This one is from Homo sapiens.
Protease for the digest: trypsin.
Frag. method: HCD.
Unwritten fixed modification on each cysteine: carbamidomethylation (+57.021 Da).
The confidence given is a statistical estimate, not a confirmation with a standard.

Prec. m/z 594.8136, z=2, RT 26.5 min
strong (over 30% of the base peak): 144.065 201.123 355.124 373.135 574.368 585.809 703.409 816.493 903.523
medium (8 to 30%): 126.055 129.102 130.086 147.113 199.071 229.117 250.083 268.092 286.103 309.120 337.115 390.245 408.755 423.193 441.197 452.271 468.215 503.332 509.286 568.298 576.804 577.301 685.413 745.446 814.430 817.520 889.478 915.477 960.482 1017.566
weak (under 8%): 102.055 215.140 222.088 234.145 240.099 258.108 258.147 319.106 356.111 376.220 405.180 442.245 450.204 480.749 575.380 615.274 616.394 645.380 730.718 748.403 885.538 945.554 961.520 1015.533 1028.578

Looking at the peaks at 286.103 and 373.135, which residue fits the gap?
The residue matching the gap of 87.032 is serine (S), residue mass 87.032.

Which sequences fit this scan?
(+42.01)-ENSLEAIRSK, 99%

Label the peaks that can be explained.
y1 at 147.113, y2 at 234.145, y3 at 390.245, y4 at 503.332, y5 at 574.368, y6 at 703.409, y7 at 816.493, y7^2+ at 408.755, y8 at 903.523, y8^2+ at 452.271, y9 at 1017.566, y9^2+ at 509.286, b2 at 286.103, b3 at 373.135, y1-18 at 129.102, y1-17 at 130.086, b2-18 at 268.092, b3-18 at 355.124, b3-17 at 356.111, b4-18 at 468.215, a1 at 144.065, a2 at 258.108, precursor-18^2+ at 585.809, internal SL at 201.123, immonium E at 102.055

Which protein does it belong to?
CAP-Gly domain-containing linker protein 1 (CLIP1, P30622), residues 707 to 716.

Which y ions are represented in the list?
y1, y2, y3, y4, y5, y6, y7, y8 and y9.